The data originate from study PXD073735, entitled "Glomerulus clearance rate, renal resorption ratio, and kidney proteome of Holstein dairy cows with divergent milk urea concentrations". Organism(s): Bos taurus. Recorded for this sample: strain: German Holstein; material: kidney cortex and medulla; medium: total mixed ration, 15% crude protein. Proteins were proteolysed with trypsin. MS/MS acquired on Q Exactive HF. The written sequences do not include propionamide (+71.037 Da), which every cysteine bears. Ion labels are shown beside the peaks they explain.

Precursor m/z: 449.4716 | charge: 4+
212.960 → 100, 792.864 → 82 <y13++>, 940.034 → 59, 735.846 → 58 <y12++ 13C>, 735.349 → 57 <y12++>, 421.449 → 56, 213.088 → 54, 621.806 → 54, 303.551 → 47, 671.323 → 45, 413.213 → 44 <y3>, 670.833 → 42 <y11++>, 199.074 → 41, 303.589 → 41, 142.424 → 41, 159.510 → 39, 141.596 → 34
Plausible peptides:
1. IPDEVFRPSPEDHEK (prob. 0.90)
Mods: none; Molecular formula: C79H119N21O27; Intensity explained: 32%; Cleavages seen: 4 of 14; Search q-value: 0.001; Species: Bos taurus; Precursor neutral mass: 1793.857 Da; Order not shown by the fragments: I1-P2, V5-D12, H13-K15